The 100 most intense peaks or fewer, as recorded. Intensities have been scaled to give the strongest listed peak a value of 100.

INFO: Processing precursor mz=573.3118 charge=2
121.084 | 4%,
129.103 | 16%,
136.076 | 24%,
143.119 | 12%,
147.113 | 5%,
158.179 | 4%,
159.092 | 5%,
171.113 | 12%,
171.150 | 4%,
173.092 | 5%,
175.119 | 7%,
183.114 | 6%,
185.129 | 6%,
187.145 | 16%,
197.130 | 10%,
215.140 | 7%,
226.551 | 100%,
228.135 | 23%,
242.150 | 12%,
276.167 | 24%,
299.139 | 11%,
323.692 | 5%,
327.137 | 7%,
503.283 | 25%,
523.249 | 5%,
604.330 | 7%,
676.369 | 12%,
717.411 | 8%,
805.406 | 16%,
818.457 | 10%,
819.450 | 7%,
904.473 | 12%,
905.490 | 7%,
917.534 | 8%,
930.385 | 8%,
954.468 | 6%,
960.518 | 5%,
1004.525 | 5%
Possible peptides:
1) AAVVETLADTR | 0.99
Molecular formula: C48H84N14O18
Bond coverage: 5 of 10
Source protein: ER transporter 6TM N-terminal domain-containing protein (FOMPIDRAFT_1038634, S8DV52)
Location: 428-438
Measured neutral mass: 1144.609 Da
Order taken from the database: A1-V3, T6-D9
Ions assigned: 276.167 -> y2; 805.406 -> y7; 242.150 -> b3; 676.369 -> y6; 904.473 -> y8; 175.119 -> y1

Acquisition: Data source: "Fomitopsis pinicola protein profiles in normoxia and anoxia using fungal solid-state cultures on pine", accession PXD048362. The specimen is from Fomitopsis pinicola. Peptides were produced with trypsin as the protease. The data come from Orbitrap Exploris 480.